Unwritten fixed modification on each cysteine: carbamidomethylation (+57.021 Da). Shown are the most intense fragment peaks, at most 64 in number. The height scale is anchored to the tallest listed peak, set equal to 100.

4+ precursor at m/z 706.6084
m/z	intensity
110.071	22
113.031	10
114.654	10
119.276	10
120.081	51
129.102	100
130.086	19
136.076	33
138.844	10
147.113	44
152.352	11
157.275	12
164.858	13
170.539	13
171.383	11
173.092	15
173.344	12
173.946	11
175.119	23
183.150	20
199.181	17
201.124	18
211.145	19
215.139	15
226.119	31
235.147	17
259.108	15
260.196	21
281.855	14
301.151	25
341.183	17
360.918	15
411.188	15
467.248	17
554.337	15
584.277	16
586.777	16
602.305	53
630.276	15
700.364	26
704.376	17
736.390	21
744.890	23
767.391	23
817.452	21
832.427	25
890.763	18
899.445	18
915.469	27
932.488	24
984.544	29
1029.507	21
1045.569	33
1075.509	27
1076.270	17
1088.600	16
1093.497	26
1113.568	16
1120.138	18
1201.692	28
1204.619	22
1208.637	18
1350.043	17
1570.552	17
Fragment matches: 129.102 [y1-H2O], 602.305 [b11++], 120.081 [imm(F)], 147.113 [y1], 136.076 [imm(Y)], 915.469 [b8-NH3], 1075.509 [y8-H2O], 1093.497 [y8], 700.364 [b13-H2O++], 832.427 [y6], 301.151 [b3], 932.488 [b8], 744.890 [b14++], 1029.507 [y8-CH4SO], 260.196 [y2], 736.390 [b14-NH3++], 817.452 [b7], 130.086 [y1-NH3], 704.376 [b6], 554.337 [y4]
First choice: KGDQFKIDVGDITAQINM[+15.9949]YDFFIK picked at isotope +1
Posterior probability: 90%
Elemental formula: C129H196N30O39S
Monoisotopic mass: 2821.3997 Da
Neutral mass: 2822.404 Da (M+1 peak)
Stretches of unproven order: K1-D3, Q4-K6, V9-D11, I12-A14, Q15-I16, N17-M18, Y19-D20

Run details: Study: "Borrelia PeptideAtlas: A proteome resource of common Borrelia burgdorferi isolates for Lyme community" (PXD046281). The origin of the sample is Borreliella burgdorferi. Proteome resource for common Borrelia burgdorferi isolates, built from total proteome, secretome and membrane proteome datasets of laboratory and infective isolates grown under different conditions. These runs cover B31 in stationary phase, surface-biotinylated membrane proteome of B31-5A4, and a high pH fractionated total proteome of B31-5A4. Conditions of this sample: run type: fraction series; strain: B31-5A4; extract: total proteome, high pH reversed-phase fractionation; fraction: fraction 13.